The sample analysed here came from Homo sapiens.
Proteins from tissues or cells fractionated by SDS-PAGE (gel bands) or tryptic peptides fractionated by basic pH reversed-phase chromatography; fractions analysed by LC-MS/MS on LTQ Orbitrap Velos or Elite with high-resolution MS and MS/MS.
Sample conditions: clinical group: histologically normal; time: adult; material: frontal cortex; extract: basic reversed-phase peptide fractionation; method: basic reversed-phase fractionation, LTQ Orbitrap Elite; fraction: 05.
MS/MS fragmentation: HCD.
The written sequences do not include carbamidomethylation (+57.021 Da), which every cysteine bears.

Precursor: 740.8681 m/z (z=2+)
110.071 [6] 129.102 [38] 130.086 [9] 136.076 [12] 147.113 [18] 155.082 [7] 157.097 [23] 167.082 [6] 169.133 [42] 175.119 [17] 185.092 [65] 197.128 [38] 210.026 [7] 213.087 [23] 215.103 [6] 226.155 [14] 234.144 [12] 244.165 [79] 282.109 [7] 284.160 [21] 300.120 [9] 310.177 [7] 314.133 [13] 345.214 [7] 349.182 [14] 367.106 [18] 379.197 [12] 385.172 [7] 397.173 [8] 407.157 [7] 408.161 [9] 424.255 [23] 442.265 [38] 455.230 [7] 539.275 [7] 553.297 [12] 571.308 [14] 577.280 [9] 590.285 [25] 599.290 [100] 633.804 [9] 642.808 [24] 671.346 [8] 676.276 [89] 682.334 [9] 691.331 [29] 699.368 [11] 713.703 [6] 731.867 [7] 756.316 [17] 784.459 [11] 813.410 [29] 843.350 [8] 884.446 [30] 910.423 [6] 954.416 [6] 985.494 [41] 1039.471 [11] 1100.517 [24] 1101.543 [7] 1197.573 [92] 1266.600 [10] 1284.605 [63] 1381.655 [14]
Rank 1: VPSPDTANQEPTPK
Estimated confidence: 99%
Mods: none; Calculated monoisotopic mass: 1479.7205 Da; Bonds covered: 13 of 13; Protein match: Microtubule-associated protein 1A (MAP1A, P78559); Location: 1158-1171; Protein's organism: Homo sapiens; Neutral mass: 1479.722 Da
Ions assigned:
129.102,y1-H2O
130.086,y1-NH3
147.113,y1
157.097,int. PS-CO
167.082,int. PS-H2O
169.133,a2
185.092,int. PS
197.128,b2
213.087,int. PD
226.155,y2-H2O
244.165,y2
282.109,int. SPD-H2O
284.160,b3
300.120,int. SPD
314.133,int. PDT
345.214,y3
385.172,int. PDTA
397.173,int. PSPD
424.255,y4-H2O
442.265,y4
553.297,y5-H2O
571.308,y5
590.285,y11-H2O 2+
599.290,y11 2+
633.804,y12-H2O 2+
642.808,y12 2+
682.334,y6-NH3
691.331,y13 2+
699.368,y6
731.867,parent-H2O 2+
813.410,y7
884.446,y8
910.423,b9
985.494,y9
1039.471,b10
1100.517,y10
1197.573,y11
1266.600,y12-H2O
1284.605,y12
1381.655,y13